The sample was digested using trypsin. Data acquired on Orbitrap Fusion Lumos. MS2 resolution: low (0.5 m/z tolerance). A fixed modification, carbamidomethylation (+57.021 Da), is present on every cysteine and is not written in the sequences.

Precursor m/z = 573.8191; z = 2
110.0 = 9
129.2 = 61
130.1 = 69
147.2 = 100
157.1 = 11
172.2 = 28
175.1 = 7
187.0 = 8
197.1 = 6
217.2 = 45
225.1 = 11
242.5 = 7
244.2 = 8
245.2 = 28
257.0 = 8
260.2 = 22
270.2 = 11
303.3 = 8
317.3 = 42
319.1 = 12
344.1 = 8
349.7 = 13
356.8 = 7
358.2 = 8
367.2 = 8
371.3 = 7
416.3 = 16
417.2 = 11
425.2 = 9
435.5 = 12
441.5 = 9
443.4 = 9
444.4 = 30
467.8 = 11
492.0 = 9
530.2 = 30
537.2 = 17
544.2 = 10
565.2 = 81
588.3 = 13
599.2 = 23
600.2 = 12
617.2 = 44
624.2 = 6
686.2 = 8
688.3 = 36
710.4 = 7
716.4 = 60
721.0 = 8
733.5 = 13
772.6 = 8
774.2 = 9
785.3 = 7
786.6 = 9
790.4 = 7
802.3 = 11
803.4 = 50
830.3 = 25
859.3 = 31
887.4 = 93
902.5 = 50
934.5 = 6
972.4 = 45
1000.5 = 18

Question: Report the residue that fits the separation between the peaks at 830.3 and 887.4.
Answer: The gap equals 57.1 and corresponds to glycine (G), which has a residue mass of 57.0.

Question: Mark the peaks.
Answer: y_1 147.2; y_2 260.2; y_3 317.3; b_2 270.2; b_6 716.4; b_7 830.3; b_8 887.4; b_8^2 444.4; b_9 1000.5; a_1 129.2; b_4 or y_5 530.2; b_5-18 or y_6-18 599.2; y_6 or b_5 617.2; parent-18^2 565.2

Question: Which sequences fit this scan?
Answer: RIMESVNGLK
ID confidence: 99%
Other possibilities: none found

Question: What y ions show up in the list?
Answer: y1, y2 and y3.